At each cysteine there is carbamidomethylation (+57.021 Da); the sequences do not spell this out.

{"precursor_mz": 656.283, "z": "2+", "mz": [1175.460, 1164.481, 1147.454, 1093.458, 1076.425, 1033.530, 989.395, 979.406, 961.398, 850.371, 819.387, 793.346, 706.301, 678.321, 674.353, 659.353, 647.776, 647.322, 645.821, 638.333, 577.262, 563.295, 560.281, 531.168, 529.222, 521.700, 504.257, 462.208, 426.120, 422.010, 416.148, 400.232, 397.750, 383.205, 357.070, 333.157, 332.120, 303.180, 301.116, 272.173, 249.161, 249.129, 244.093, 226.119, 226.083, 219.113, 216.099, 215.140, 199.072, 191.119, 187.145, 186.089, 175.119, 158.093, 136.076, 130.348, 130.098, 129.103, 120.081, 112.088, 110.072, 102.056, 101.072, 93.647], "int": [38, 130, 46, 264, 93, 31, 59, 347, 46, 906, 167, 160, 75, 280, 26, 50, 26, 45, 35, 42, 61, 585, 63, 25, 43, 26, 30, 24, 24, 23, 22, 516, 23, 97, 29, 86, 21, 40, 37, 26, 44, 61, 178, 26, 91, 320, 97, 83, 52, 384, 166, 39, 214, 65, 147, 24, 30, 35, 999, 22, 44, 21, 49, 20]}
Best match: FANEGDDYPQR
Probability: 0.99
PTMs: none
Molecular formula: C56H78N16O21
Bonds covered: 9 of 10
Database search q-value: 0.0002
Organism: Enterobacter cloacae
Order not shown by the fragments: F1-A2
Peaks accounted for:
101.072 Q immonium
102.056 E immonium
112.088 R-17 immonium
120.081 F immonium
136.076 Y immonium
158.093 y1-17
175.119 y1
186.089 int(AN)
191.119 a2
216.099 int(NE-28)
219.113 b2
226.083 int(NE-18)
226.119 int(PQ)
244.093 int(NE)
301.116 int(NEG)
303.180 y2
333.157 b3
383.205 y3-17
400.232 y3
563.295 y4
647.776 precursor-17^2+
678.321 y5
793.346 y6
850.371 y7
961.398 y8-18
979.406 y8
1076.425 y9-17
1093.458 y9

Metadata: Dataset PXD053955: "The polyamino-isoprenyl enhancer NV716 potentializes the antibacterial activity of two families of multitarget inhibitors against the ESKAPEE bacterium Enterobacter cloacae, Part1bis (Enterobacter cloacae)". The sample comes from Enterobacter cloacae. Experimental condition: strain: ATCC 23355; material: cell lysate; extract: streptavidin enrichment of click-labelled proteins. Digestion protease: trypsin. Instrument used: Q Exactive Plus. Multiply charged fragments may be listed at their singly charged m/z, since the data were charge-deconvoluted.